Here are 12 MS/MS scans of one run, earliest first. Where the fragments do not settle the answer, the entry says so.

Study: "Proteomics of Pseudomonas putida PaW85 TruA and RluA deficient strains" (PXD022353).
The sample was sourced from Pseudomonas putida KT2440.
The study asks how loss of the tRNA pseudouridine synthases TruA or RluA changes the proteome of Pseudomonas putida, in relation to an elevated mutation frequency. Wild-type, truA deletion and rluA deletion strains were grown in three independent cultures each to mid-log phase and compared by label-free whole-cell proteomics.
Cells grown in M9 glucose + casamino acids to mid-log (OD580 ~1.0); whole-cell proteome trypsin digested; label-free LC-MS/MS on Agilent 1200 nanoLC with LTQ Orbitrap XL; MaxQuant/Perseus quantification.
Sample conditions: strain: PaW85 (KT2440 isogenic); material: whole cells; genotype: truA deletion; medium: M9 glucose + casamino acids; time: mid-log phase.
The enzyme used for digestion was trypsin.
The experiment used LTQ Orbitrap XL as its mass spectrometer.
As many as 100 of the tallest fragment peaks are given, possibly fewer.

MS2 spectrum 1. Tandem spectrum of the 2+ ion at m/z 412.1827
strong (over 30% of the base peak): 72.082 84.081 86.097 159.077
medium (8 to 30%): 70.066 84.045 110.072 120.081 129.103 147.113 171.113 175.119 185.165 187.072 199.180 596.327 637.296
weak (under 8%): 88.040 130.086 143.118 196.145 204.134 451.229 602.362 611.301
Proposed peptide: no peptide assigned

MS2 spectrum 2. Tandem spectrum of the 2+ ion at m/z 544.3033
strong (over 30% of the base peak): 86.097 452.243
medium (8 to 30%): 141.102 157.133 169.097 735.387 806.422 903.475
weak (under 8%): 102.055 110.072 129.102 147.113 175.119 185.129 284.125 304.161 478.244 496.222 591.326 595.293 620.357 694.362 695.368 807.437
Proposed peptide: ALPADTSITAK, confident, 99%
PTMs: none
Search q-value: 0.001
Peak annotations: y1 (147.113), y6 (620.357), y7 (735.387), y8 (806.422), y9 (903.475), y9 2+ (452.243), b2 (185.129), y1-H2O (129.102), a2 (157.133), PA-CO internal (141.102), PA internal (169.097), PAD internal (284.125), imm L/I (86.097)

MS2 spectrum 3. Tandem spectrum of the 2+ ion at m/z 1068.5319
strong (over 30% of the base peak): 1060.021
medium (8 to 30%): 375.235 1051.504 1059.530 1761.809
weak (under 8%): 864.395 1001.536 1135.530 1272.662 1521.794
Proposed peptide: QNLQHQDRDAQQIADISR, possible, 60%
Peak annotations: y3 (375.235), y9 (1001.536), y11 (1272.662), b7 (864.395), b9 (1135.530), b15 (1761.809), precursor-H2O 2+ (1059.530), precursor-NH3 2+ (1060.021)

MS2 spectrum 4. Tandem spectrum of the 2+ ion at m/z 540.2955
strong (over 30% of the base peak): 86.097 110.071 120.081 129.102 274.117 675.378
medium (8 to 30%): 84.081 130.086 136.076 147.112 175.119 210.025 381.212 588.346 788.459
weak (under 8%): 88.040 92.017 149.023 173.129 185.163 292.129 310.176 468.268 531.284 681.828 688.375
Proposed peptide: GSFLSGDKLR, confident, 99%
PTMs: none
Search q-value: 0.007
Peak annotations: y1 (175.119), y5 (588.346), y6 (675.378), y7 (788.459), y8 2+ (468.268), b3 (292.129), b3-H2O (274.117), imm K-NH3 (84.081), imm L/I (86.097), imm D (88.040), imm F (120.081)

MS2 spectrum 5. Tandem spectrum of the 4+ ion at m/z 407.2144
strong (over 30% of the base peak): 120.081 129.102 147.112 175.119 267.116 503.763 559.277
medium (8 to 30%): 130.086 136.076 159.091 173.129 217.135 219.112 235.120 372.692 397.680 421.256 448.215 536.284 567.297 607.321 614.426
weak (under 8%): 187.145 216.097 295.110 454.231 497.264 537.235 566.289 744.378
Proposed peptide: HPAKGFIMHADFVR, probable, 90%
PTMs: none
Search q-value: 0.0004
Peak annotations: y1 (175.119), y3 (421.256), y4 (536.284), y5 (607.321), y6 (744.378), y6 2+ (372.692), b2 (235.120), imm F (120.081)

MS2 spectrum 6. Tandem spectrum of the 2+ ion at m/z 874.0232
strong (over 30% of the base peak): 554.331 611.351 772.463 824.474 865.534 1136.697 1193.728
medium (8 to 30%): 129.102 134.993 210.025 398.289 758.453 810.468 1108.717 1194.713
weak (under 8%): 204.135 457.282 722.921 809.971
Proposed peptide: KIRGPVLC(cam)LVGPPGVGK, probable, 90%
PTMs: carbamidomethylation on C8
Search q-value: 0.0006
Peak annotations: y2 (204.135), y5 (457.282), y6 (554.331), y7 (611.351), y16 2+ (809.971), b3 (398.289), b10 (1136.697), b11 (1193.728), b14 2+ (722.921), b15 2+ (772.463), y1-H2O (129.102)

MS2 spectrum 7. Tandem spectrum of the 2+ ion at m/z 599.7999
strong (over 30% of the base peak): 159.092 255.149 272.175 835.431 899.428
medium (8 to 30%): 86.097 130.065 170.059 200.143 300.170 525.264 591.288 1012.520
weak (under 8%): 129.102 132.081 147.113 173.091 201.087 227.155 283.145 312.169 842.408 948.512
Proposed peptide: WLGGM(ox)LTNYK, confident, 99%
PTMs: oxidation on M5
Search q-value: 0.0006
Peak annotations: y1 (147.113), y4 (525.264), y7 (842.408), y8 (899.428), y9 (1012.520), b2 (300.170), y1-H2O (129.102), y8-CH4SO (835.431), y9-CH4SO (948.512), a2 (272.175), precursor-NH3 2+ (591.288), imm L/I (86.097), imm W (159.092)

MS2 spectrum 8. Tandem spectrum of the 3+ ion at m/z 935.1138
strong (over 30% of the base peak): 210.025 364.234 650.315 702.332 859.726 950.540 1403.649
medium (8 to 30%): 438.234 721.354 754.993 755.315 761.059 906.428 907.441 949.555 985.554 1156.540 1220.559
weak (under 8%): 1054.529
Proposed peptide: ILHEDLDAFMSKPQSNAGQAPDGYAK, probable, 90%
PTMs: none
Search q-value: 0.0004
Peak annotations: y4 (438.234), y6 (650.315), y7 (721.354), y9 (906.428), y14 (1403.649), y14 2+ (702.332), y23 2+ (1220.559), y24 3+ (859.726), b3 (364.234), b8 (907.441), b9 (1054.529)

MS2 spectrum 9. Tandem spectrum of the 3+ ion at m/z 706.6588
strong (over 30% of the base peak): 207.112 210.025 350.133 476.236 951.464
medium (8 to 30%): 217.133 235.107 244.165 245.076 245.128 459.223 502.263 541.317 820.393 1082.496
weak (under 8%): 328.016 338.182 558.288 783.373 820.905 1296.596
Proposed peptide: YADEPFVDVMPAGSHPETR, probable, 90%
PTMs: none
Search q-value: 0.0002
Peak annotations: y4 (502.263), y7 (783.373), y9 (951.464), y9 2+ (476.236), y10 (1082.496), y12 (1296.596), y15 2+ (820.393), b2 (235.107), b3 (350.133), a2 (207.112), PF-CO internal (217.133), DE internal (245.076), PF internal (245.128), PFVD internal (459.223), PFVDV internal (558.288)

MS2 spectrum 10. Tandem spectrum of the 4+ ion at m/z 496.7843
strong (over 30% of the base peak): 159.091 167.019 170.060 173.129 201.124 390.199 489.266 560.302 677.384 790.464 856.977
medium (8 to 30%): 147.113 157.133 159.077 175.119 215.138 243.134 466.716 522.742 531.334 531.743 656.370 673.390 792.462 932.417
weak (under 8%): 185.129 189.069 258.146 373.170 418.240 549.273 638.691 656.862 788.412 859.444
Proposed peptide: ASIEIDRKVLADLAVNEK, confident, 99%
PTMs: none
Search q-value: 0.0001
Peak annotations: y1 (147.113), y3 (390.199), y4 (489.266), y5 (560.302), y6 (673.390), y7 (788.412), y8 (859.444), y14 2+ (792.462), y15 2+ (856.977), b2 (159.077), b12 2+ (656.370), y2-H2O (258.146), y3-NH3 (373.170), LA-CO internal (157.133), SI-CO internal (173.129), LA internal (185.129), SI internal (201.124), IE-CO internal (215.138), IE internal (243.134)

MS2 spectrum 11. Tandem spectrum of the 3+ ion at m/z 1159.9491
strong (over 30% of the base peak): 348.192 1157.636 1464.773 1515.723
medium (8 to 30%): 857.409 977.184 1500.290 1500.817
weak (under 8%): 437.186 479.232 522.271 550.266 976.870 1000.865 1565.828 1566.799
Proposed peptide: AYIMAPGSSVDVLLRPDDIVHAPGSALMANIVGK, possible, 60%
Peak annotations: y12 (1157.636), y15 (1464.773), y30 2+ (1500.290), y31 2+ (1565.828), b3 (348.192), b4 (479.232), b5 (550.266), y11-NH3 2+ (522.271)

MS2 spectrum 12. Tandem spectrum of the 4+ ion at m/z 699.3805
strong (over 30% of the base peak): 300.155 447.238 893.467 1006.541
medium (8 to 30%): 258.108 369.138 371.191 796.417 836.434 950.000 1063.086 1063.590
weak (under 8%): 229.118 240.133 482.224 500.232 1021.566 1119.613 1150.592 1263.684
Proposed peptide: AVEAADLIINIGHDVIEKPPFFMVR, confident, 99%
PTMs: none
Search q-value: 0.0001
Peak annotations: y6 (796.417), y7 (893.467), y7 2+ (447.238), y8 (1021.566), y9 (1150.592), y10 (1263.684), y14 2+ (836.434), y16 2+ (950.000), y17 2+ (1006.541), y18 2+ (1063.086), y19 2+ (1119.613), b3 (300.155), b4 (371.191), VE internal (229.118), AAD internal (258.108), y18 2+ iso1 (1063.590)